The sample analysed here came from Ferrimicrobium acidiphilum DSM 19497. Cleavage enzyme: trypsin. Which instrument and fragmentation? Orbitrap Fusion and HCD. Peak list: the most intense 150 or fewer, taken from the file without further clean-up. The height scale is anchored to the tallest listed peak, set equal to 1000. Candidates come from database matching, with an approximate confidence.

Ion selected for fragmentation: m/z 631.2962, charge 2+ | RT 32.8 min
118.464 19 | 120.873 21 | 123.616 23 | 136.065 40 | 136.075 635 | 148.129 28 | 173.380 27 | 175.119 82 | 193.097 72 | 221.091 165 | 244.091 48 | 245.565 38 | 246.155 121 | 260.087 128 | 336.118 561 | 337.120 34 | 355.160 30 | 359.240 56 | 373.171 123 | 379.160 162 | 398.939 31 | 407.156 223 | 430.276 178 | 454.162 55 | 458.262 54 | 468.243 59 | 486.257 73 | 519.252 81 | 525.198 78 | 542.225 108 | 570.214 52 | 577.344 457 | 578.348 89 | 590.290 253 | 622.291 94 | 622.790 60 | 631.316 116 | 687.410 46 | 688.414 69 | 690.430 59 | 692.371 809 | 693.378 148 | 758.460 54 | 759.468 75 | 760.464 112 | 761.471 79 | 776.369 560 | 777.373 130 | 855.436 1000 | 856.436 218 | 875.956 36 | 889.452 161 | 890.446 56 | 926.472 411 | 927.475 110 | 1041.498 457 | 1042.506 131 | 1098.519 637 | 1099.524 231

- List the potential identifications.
  1. YGDAYDFALAR, probability 99%

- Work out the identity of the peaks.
  y7+ 855.436, y6+ 692.371, y10+ 1098.519, Imm-Y 136.075, b3+ 336.118, y5+ 577.344, y9+ 1041.498, y8+ 926.472, y10+ iso1 1099.524, b4+ 407.156, y7+ iso1 856.436, y4+ 430.276, b2+ 221.091, a4+ 379.160, y6+ iso1 693.378, y9+ iso1 1042.506, y2+ 246.155, y8+ iso1 927.475, a5+ 542.225, p-H2O++ 622.291, y5+ iso1 578.348, y1+ 175.119, a2+ 193.097, p-H2O++ iso1 622.790, y3+ 359.240, b5+ 570.214, internal GDA 244.091, b3+ iso1 337.120
Probable second peptide in the scan: SGDLLWAASDAR (2+), giving b3+ 260.087, b4+ 373.171, b5+ 486.257, y5+ 519.252, y6+ 590.290, y7+ 776.369, y8+ 889.452